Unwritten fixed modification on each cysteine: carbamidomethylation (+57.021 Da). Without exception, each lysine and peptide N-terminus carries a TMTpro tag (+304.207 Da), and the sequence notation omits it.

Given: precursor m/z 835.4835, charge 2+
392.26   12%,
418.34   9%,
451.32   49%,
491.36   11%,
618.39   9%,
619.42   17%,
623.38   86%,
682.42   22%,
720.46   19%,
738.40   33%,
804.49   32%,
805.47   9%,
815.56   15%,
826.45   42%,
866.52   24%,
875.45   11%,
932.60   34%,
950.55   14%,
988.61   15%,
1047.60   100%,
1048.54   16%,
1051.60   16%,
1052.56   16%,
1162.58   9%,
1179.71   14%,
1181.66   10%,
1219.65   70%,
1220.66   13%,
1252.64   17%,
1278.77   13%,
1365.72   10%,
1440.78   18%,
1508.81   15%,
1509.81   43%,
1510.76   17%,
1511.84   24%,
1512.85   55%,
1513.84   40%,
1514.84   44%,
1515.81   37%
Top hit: SVQTLVDGDK
Estimated confidence: confident, 99%
Monoisotopic mass: 1668.9543 Da
Error: -1.1 ppm
Explained intensity: 55%
Bond coverage: 7 of 9
From protein: Triosephosphate isomerase (tpiA, A0A291Q5X7)
Residues: 56-65
Organism: Streptomyces formicae
Measured neutral mass: 1668.952 Da
Peak labels: b1 at 392.26, y1 at 451.32, b2 at 491.36, b3 at 619.42, y3 at 623.38, b4 at 720.46, y4 at 738.40, b5-18 at 815.56, prec-18^2 at 826.45, b6 at 932.60, y6 at 950.55, b7 at 1047.60, b7 13C at 1048.54, y7 at 1051.60, y8-17 at 1162.58, y8 at 1179.71, b9 at 1219.65, b9 13C at 1220.66, y9 at 1278.77

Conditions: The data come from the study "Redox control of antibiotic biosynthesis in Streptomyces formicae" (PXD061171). The origin of the sample is Streptomyces formicae. Experimental condition: material: whole-cell biomass; medium: SFM agar; time: 5 days growth. enzyme=trypsin. Measured on Orbitrap Eclipse (CID). Fragment masses are of low resolution, good to about 0.5 m/z.